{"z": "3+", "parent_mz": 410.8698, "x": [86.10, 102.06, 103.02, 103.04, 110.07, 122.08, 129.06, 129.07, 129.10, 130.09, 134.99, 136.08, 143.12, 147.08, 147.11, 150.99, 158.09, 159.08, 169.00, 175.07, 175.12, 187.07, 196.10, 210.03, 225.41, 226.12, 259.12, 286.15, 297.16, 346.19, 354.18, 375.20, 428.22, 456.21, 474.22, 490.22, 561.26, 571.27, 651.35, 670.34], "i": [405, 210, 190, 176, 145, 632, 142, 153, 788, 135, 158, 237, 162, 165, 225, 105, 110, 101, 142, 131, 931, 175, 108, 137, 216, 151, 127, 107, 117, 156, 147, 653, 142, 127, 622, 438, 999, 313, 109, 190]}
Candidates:
1. KTDEPVADAER [very high]
Modifications: none
Theoretical neutral mass: 1229.5888 Da
Precursor mass error: -1.0 ppm
Backbone bonds with an ion: 6 of 10
Species: Saccharomyces cerevisiae
Neutral mass: 1229.588 Da
Ions assigned: 175.12 y1+; 375.20 y3+; 490.22 y4+; 561.26 y5+; 474.22 b4+; 571.27 b5+; 670.34 b6+; 158.09 y1-NH3+; 286.15 y2-H2O+; 456.21 b4-H2O+; 159.08 int. AD-CO; 187.07 int. AD; 102.06 imm(E)

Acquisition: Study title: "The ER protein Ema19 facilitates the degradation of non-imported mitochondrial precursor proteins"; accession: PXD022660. Species listed for the study: Chlamydomonas reinhardtii and Saccharomyces cerevisiae. Sample conditions: material: cell lysate; medium: full medium with 2% glucose; extract: GFP-Trap co-immunoprecipitation, on-bead tryptic digest. Digestion protease: trypsin. Note that the instrument was Q Exactive HF. Peaks come from MaxQuant's processed lists, in which most multiply charged fragments are given as 1+.